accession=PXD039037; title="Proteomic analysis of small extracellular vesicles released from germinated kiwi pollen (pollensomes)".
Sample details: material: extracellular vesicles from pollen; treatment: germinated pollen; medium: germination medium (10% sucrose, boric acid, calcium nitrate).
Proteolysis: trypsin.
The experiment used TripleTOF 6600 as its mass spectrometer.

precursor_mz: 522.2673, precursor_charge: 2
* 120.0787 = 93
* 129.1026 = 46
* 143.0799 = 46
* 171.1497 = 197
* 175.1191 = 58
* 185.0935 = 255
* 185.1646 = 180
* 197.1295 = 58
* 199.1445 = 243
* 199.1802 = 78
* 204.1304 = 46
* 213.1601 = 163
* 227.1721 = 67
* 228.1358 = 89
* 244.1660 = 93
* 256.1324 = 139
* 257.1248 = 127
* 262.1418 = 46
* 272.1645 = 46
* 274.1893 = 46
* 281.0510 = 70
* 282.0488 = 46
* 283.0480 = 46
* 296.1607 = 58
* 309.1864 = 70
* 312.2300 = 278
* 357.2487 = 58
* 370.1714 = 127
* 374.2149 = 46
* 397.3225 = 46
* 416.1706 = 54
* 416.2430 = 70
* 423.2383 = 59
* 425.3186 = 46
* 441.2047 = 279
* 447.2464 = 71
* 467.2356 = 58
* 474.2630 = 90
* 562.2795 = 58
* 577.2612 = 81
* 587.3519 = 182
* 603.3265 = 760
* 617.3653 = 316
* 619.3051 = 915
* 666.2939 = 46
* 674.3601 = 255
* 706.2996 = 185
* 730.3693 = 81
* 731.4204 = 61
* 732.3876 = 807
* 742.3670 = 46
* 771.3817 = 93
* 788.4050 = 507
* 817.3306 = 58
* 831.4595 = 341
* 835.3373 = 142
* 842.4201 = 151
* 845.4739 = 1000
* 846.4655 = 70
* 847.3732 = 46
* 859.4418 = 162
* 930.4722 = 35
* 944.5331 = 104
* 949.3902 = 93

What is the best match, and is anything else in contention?
#1 [Acetyl]-AAANAPISMR, probability 99%

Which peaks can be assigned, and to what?
175.1191 (y1), 185.0935 (b2), 228.1358 (a3), 256.1324 (b3), 257.1248 (int. AAN), 370.1714 (b4), 441.2047 (b5), 603.3265 (y5), 674.3601 (y6), 771.3817 (y7-NH3), 788.4050 (y7), 842.4201 (y8-NH3), 859.4418 (y8), 930.4722 (y9)

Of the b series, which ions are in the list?
b2, b3, b4 and b5.

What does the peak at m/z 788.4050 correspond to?
m/z 788.4050 = y7; the last 7 residues (NAPISMR), charge 1+.